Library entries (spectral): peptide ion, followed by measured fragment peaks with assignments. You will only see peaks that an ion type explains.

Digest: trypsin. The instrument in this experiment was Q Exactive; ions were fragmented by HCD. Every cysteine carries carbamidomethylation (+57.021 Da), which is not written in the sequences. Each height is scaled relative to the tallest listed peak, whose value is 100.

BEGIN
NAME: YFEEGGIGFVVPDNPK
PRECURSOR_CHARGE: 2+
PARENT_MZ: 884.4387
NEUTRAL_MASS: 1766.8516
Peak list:
570.290 : 100% = y5
972.515 : 52% = y9
283.145 : 43% = a2
120.081 : 38% = imm F
136.076 : 31% = imm Y
311.140 : 28% = b2
669.357 : 24% = y6
1199.635 : 20% = y12
129.103 : 16% = y1-18
327.130 : 12% = internal PDN
768.417 : 12% = y7
915.502 : 12% = y8
244.166 : 11% = y2
226.156 : 11% = y2-18
1142.610 : 9% = y11
553.267 : 9% = y5-17
358.210 : 9% = y3
1328.669 : 8% = y13
440.183 : 8% = b3
259.094 : 8% = internal EE
1085.581 : 7% = y10
277.118 : 7% = internal FE
197.129 : 6% = internal VP
569.224 : 6% = b4
231.097 : 6% = internal EE-28
169.134 : 6% = internal VP-28
473.235 : 6% = y4
406.160 : 6% = internal FEE
655.274 : 6% = a6
102.055 : 5% = imm E
147.113 : 5% = y1
316.115 : 5% = internal EEG
720.362 : 5% = y14-18^2
683.267 : 4% = b6
END
Conf.: 99%